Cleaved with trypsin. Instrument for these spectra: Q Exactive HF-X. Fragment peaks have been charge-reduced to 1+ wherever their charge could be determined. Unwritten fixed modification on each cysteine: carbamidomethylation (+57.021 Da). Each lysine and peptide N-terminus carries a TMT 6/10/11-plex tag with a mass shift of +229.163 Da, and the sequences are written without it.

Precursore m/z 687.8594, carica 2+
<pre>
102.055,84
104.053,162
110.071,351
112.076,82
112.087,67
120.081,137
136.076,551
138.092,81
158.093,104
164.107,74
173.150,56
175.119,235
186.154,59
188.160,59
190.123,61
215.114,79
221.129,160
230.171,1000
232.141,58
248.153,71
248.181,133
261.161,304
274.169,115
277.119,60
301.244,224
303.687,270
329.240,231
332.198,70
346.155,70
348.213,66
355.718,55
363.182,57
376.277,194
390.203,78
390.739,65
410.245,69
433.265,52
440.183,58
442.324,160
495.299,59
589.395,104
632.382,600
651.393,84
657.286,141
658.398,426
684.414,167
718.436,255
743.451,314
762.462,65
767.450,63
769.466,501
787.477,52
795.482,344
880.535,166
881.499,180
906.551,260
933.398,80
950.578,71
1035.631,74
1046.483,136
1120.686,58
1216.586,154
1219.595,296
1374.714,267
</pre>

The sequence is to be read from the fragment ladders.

Neutral mass 1373.704 Da (precursor m/z 687.8594, 2+).

y series, C-terminal end first, starting from the mass of water plus a proton (19.018):
y1 175.119: +156.101 = R
y2 232.141: +57.022 = G
y3 363.182: +131.041 = M
y5 657.286: +294.104 = a gap (could be F + M(+15.99), or M + Y, in either order)
y7 933.398: +276.112 = a gap (could be E + F, in either order)
y8 1046.483: +113.085 = L/I
From the last y ion to the intact peptide (MH+): 328.23 = V with the terminal +229.16

b ions: N-terminus first, starting mass one proton (1.007):
b1 329.240: +328.233 = V with the terminal +229.16
b2 442.324: +113.084 = L/I
b3 589.395: +147.071 = F
b4 718.436: +129.041 = E
b5 881.499: +163.063 = Y

Between the cleavages of b 881.499 and y 363.182, by the precursor mass: 131.04 = M

Matched to VLFEYMMGR, 1373.704 Da calc. Caveat: nothing in these steps tells L from I.

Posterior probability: 99%
Annotation:
* 102.06 = E immonium
* 104.05 = M immonium
* 112.09 = R-NH3 immonium
* 120.08 = F immonium
* 136.08 = Y immonium
* 158.09 = y1-NH3
* 175.12 = y1
* 215.11 = y2-NH3
* 230.17 = tag ion
* 232.14 = y2
* 301.24 = a1
* 329.24 = b1
* 346.16 = y3-NH3
* 363.18 = y3
* 390.20 = LFE internal
* 440.18 = FEY internal
* 442.32 = b2
* 589.40 = b3
* 657.29 = y5
* 718.44 = b4
* 881.50 = b5
* 933.40 = y7
* 1046.48 = y8
* 1374.71 = precursor